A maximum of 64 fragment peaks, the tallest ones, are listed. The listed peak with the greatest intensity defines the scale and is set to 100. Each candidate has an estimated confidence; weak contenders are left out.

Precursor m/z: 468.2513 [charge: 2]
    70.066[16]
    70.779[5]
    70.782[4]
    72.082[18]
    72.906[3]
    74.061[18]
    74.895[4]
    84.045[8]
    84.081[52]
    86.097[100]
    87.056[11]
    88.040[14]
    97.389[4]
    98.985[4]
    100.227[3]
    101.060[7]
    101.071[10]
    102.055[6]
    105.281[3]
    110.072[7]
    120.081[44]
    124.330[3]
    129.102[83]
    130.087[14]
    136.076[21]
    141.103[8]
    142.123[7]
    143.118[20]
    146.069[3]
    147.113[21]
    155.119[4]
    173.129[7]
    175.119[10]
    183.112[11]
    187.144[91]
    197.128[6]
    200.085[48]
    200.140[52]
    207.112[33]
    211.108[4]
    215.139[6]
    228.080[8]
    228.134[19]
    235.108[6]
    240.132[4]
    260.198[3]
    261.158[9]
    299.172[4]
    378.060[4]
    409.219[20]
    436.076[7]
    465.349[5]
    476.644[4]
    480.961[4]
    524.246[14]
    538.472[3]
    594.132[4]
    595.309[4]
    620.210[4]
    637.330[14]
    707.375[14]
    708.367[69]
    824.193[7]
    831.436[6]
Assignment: NLALDAYR [99%]
Modified residues: none; Chemical formula: C41H66N12O13; Precursor mass error: +0.9 ppm; Explained intensity: 34%; Bond coverage: 5 of 7; Residues whose order the peaks leave open: N1-L2, A6-Y7
Peak labels: {"175.119": "y1+ +R", "409.219": "y3+ +AY", "524.246": "y4+ +D", "637.330": "y5+ +L", "708.367": "y6+ +A", "228.134": "b2+ +NL", "299.172": "b3+ +A", "211.108": "b2-NH3+", "87.056": "a1+", "200.140": "a2+", "86.097": "imm. L/I", "88.040": "imm. D", "136.076": "imm. Y"}

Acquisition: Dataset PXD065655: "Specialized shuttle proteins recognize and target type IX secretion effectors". The sample material stems from Flavobacterium johnsoniae. Proteins were digested with trypsin. Instrument used: Q Exactive Plus. Multiply charged fragments may be listed at their singly charged m/z, since the data were charge-deconvoluted.